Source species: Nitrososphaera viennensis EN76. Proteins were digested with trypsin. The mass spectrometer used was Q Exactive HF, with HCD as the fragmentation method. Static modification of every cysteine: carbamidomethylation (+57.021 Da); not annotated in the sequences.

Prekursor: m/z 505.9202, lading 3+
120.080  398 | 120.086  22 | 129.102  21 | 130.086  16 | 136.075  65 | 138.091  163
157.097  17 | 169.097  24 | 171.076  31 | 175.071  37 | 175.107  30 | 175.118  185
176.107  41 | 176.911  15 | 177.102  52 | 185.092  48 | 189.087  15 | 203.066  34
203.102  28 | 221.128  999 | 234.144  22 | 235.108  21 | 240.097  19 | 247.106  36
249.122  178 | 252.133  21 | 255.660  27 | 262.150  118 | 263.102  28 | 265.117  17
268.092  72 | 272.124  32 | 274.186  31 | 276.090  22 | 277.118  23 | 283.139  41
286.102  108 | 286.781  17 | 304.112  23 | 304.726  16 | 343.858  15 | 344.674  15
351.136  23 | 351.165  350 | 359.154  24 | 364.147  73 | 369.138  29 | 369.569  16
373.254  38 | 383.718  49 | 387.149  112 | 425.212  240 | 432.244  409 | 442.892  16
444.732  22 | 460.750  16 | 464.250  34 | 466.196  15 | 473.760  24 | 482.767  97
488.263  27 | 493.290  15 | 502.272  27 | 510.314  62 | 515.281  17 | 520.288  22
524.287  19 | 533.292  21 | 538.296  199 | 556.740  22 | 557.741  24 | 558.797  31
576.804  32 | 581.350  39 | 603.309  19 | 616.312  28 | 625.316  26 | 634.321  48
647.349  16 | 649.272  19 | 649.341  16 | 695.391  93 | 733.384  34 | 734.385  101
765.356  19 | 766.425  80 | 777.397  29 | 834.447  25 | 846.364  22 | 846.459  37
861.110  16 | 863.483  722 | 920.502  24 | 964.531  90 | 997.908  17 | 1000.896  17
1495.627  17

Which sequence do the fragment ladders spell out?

Precursor record: m/z 505.9202 | charge 3+ | neutral mass 1514.739 Da.

Reading from the C-terminal end, the y series starts at water plus a proton (19.018):
y1 175.118: +156.100 = R
y2 274.186: +99.068 = V
y3 373.254: +99.068 = V
y4 510.314: +137.060 = H
y5 581.350: +71.036 = A
y6 695.391: +114.041 = N
y7 766.425: +71.034 = A
y8 863.483: +97.058 = P
y9 964.531: +101.048 = T
Subtract the last y ion from the whole peptide (MH+): 551.22 = a gap (residues unknown)

Starting from a proton (1.007), the b series reads from the N-terminus:
b2 249.122: +248.115 = maybe F + T; order not shown
b3 364.147: +115.025 = D

The complement of y 964.531 lies 188.08 from b 364.147: maybe G + M, or S + T; order not shown

Combined: <gap 248.115>D<gap 188.08>TPANAHVVR. These steps give only the mass of each gap.

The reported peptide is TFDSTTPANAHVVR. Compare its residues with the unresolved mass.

TF weighs 248.116, for the gap of 248.115.
ST weighs 188.080, for the gap of 188.08.
Total: 1514.748 Da calculated, 1514.739 Da from the precursor.

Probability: 99%
Fragment annotation:
ion	m/z
y1	175.118
y2	274.186
y3	373.254
y4	510.314
y4 2+	255.660
y5	581.350
y6	695.391
y7	766.425
y7 2+	383.718
y8	863.483
y8 2+	432.244
y9	964.531
y9 2+	482.767
y10 2+	533.292
y11 2+	576.804
y12 2+	634.321
b2	249.122
b3	364.147
y4-NH3	493.290
y8-NH3	846.459
y9-H2O 2+	473.760
y10-H2O 2+	524.287
y12-H2O 2+	625.316
a2	221.128
int(PA)	169.097
int(ST-H2O)	171.076
int(DS-CO)	175.071
int(TT-CO)	175.107
int(TT-H2O)	185.092
int(ST)	189.087
int(DS)	203.066
int(TT)	203.102
int(FD-CO)	235.108
int(FD)	263.102
int(PAN)	283.139
int(DST-H2O)	286.102
int(DST)	304.112
imm F	120.080